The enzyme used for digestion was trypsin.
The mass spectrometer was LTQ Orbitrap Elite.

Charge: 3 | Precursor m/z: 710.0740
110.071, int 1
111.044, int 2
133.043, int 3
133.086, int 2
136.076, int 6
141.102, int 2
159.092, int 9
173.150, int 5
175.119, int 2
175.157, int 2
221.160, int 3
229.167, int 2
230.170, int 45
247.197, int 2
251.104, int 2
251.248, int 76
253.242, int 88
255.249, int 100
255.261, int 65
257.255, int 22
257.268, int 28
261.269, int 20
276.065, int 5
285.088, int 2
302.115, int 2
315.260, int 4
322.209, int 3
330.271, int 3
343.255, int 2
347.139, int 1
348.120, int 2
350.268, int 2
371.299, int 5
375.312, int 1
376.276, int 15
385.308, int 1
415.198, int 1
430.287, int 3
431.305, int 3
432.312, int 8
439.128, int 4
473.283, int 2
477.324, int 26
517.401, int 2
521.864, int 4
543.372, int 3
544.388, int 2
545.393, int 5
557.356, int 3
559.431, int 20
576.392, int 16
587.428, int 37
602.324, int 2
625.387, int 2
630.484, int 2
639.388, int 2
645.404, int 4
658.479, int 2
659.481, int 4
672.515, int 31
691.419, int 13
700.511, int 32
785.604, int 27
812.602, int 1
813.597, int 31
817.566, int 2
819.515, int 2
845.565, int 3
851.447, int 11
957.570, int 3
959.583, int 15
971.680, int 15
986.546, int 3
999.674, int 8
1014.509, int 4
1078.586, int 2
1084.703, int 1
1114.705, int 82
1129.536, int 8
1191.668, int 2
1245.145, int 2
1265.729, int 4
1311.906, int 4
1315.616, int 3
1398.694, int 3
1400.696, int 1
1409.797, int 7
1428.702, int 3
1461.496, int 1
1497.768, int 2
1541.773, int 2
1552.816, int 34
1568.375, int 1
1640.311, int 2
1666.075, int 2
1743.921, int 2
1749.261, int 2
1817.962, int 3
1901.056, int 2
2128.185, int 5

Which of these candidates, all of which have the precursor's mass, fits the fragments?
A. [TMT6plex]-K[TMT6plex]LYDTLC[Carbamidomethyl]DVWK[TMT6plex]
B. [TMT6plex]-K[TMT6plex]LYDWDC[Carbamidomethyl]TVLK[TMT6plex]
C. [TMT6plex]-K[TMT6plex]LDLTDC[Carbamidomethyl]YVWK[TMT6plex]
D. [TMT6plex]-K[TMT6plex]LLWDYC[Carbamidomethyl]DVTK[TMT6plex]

Answer: D
Matches among the b and y ions: 5 for A, 5 for B, 5 for C and 17 for D.

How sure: 99%
Ion assignments: b5 (1114.71), whole tag (230.17), b1 (587.43), b8 (1552.82), b2 (700.51), a2 (672.52), b3 (813.60), a3 (785.60), y2 (477.32), a1 (559.43), y3 (576.39), y1 (376.28), a4 (971.68), y4 (691.42), y5 (851.45), imm W (159.09), b4 (999.67), y7 (1129.54), imm Y (136.08), y6 (1014.51), internal DYC[Carbamidomethyl] (439.13), y8 (1315.62), imm C(cam) (133.04), y9 (1428.70), b6^2 (639.39), y10 (1541.77), internal LWD (415.20)
Probably co-isolated: [TMT6plex]-LSLLYPATTGR, 2+, precursor 710.92. Ions: y1 (175.12), b2 (430.29), b3 (543.37), y6 (602.32), b5 (819.52), y10 (1078.59)